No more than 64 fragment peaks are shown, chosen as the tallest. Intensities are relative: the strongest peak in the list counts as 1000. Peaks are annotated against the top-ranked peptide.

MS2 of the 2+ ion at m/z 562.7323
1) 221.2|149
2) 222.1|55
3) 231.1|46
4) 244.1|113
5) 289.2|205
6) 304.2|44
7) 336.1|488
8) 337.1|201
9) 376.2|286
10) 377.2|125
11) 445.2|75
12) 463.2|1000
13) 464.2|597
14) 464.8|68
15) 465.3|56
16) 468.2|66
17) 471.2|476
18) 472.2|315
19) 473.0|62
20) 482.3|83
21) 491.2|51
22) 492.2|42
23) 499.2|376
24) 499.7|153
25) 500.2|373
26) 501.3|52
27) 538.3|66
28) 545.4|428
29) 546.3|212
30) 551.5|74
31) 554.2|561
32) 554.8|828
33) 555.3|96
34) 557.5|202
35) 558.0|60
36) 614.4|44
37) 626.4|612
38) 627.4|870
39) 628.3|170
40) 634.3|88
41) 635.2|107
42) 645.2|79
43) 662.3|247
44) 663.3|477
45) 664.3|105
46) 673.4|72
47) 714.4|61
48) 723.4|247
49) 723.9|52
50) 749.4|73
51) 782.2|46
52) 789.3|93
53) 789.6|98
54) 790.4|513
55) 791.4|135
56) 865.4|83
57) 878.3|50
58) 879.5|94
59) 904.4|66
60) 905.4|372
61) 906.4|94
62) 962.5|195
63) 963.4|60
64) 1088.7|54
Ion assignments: 221.2 = b2, 289.2 = y3, 336.1 = b3, 376.2 = y4, 445.2 = y5-H2O, 463.2 = y5, 471.2 = a4, 499.2 = b4, 554.2 = precursor-H2O++, 626.4 = y6, 634.3 = a5, 645.2 = b5-NH3, 662.3 = b5, 749.4 = b6, 789.3 = y7, 904.4 = y8
Interpretation: YGDYYSSGGR (very strong)
Modifications: none
Calculated monoisotopic mass: 1123.4571 Da
Bond coverage: 6 of 9
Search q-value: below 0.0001
Species: Prymnesium parvum
Measured neutral mass: 1123.450 Da

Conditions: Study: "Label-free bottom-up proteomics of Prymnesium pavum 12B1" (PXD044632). In terms of species, the sample is from Prymnesium parvum. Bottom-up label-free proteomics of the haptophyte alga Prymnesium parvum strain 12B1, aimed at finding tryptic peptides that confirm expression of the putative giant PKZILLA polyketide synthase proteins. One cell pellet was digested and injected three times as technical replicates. The sample: strain: 12B1; material: lyophilized cell pellet; extract: tryptic peptides (urea/SDS lysate). Protease: trypsin. Mass spectrometer Orbitrap Fusion, fragmentation CID. Fragments were measured at unit resolution, so match them within 0.5 m/z.